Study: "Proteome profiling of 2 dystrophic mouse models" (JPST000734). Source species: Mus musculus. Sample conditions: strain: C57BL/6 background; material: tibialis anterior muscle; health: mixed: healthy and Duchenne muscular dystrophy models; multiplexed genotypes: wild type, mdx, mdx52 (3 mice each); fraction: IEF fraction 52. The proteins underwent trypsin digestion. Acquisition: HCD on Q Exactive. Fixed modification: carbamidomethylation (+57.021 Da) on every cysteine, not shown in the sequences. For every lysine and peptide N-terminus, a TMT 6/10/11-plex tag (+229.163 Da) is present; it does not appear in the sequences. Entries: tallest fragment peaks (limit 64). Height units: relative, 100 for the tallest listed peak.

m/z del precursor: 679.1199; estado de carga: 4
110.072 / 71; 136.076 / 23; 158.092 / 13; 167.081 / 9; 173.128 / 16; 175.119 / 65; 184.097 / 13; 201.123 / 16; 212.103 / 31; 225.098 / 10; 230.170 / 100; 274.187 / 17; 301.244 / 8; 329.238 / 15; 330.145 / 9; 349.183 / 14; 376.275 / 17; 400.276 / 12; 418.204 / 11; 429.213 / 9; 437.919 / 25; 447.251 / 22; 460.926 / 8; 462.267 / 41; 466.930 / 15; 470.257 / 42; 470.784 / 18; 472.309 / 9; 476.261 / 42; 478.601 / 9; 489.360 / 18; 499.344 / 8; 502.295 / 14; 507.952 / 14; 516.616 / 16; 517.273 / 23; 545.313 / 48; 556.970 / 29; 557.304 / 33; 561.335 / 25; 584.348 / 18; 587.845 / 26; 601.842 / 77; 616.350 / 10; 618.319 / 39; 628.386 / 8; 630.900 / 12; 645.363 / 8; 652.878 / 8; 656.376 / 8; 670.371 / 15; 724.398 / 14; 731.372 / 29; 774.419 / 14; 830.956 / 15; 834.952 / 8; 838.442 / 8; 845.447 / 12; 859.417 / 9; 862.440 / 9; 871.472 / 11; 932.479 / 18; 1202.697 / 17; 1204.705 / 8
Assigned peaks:
y1: 175.119
y3: 418.204
y4: 517.273
y5: 618.319
y7: 845.447
y8: 932.479
b1: 329.238
b3: 545.313
b4: 616.350
b5: 731.372
b7²⁺: 601.842
b8²⁺: 670.371
b8³⁺: 447.251
b9³⁺: 476.261
b11²⁺: 834.952
b11³⁺: 556.970
y1-NH3: 158.092
a1: 301.244
int SL-CO: 173.128
int SL: 201.123
int HS: 225.098
int NK: 472.309
int DNKH: 724.398
imm(H): 110.072
cleaved tag: 230.170
b11³⁺+i: 557.304
Candidates:
  VTDADNKHSLELSNLTVQDR (0.99)
Modifications: only the fixed ones; Chemical formula: C109[13C]8H195N31[15N]2O40; Mass error: +2.1 ppm; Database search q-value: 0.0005; From protein: Titin (Ttn, A2ASS6); Residues: 4487-4506; Organism: Mus musculus